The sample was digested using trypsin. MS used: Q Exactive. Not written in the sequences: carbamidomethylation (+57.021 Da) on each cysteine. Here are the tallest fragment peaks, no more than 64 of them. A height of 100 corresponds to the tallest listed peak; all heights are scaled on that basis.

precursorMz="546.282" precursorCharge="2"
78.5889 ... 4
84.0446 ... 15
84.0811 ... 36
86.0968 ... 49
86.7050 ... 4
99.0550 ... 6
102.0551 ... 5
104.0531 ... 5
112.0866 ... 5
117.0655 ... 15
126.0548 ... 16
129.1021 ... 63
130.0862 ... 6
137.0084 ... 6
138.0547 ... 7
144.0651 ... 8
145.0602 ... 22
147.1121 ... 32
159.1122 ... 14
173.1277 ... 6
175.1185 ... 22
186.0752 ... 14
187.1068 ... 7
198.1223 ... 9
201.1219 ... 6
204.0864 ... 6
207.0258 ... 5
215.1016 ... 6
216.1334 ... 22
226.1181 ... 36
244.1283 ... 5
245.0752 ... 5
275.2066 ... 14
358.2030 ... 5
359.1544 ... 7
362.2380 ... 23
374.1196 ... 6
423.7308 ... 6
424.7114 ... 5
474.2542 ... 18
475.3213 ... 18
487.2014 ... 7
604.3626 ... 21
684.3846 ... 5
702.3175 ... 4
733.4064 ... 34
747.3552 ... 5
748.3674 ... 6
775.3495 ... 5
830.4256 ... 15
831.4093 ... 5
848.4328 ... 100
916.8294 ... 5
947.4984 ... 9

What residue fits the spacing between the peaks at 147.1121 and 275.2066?
The gap amounts to 128.0945; the matching residue is lysine (K) at residue mass 128.0950.

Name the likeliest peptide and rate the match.
GSVDEELSKK - confident, 99%

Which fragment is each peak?
84.04: imm(E-H2O)
84.08: imm(K-NH3)
86.10: imm(L/I)
102.06: imm(E)
117.07: a2
129.10: y1-H2O
130.09: y1-NH3
145.06: b2
147.11: y1
159.11: int SV-CO
173.13: int LS-CO
187.11: int SV
201.12: int LS
215.10: int VD
216.13: a3
226.12: b3-H2O
244.13: b3
245.08: int DE
275.21: y2
358.20: y6-H2O^2+
359.15: b4
362.24: y3
374.12: int DEE
474.25: y8^2+
475.32: y4
487.20: int DEEL
604.36: y5
733.41: y6
830.43: y7-H2O
831.41: y7-NH3
848.43: y7
947.50: y8

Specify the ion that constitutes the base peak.
What appears at m/z 848.4328 is y7, namely the last 7 residues (DEELSKK), charge 1+.